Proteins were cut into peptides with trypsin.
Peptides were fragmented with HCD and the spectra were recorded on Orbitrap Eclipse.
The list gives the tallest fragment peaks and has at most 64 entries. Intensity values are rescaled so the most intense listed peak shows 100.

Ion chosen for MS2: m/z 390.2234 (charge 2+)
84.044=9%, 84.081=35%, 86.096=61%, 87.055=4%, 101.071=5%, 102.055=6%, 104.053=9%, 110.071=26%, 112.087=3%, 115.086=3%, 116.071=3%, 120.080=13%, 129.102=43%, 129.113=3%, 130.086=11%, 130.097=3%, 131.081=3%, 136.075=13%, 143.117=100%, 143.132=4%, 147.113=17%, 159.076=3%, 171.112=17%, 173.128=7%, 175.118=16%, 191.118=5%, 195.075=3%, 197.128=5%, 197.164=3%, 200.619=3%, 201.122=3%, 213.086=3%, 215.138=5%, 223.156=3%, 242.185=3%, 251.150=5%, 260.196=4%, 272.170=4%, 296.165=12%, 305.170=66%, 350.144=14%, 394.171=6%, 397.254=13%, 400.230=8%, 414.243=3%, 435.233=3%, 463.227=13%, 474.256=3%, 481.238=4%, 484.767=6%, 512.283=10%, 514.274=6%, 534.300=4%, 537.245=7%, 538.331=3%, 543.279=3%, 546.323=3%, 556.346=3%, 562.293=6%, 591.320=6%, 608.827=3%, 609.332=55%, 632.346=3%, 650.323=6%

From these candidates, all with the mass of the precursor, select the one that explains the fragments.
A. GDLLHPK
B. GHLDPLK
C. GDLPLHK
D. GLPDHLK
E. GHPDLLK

Which one? D, GLPDHLK. b and y ions that find a matching peak: 1 for A, 2 for B, 2 for C, 7 for D and 2 for E.

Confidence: 0.99
Peak labels: 143.117 -> a2 | 305.170 -> y5(2+) | 86.096 -> immonium L/I | 609.332 -> y5 | 129.102 -> y1-18 | 84.081 -> immonium K-17 | 110.071 -> immonium H | 171.112 -> b2 | 147.113 -> y1 | 350.144 -> int. PDH | 463.227 -> int. LPDH | 397.254 -> y3 | 296.165 -> y5-18(2+) | 130.086 -> y1-17 | 512.283 -> y4 | 591.320 -> y5-18 | 251.150 -> int. HL | 260.196 -> y2 | 213.086 -> int. PD | 242.185 -> y2-18 | 223.156 -> int. HL-28